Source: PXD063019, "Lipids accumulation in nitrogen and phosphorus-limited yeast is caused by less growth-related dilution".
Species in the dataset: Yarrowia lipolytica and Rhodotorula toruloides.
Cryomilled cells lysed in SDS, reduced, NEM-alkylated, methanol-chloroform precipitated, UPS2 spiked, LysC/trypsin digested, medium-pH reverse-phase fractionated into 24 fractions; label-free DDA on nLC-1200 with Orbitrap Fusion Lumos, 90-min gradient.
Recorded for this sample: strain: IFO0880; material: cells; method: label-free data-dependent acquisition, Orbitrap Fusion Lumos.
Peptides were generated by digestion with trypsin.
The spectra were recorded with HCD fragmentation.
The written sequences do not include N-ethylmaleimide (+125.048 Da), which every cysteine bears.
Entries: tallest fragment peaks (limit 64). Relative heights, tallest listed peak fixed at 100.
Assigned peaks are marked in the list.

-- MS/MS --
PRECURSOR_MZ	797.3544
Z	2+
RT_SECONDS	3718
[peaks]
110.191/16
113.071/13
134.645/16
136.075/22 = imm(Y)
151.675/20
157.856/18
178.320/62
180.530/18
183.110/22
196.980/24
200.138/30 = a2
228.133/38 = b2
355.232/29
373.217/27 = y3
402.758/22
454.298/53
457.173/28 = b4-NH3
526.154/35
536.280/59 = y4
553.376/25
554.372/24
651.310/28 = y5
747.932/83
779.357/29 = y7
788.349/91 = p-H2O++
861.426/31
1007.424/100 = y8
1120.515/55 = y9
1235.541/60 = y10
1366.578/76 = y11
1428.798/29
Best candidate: QVMDICGADYPTR 99%
Formula: C67H104N18O23S2; Bond coverage: 8 of 12; Neutral mass: 1592.694 Da; Residues whose order the peaks leave open: Q1-V2, G7-A8, P11-R13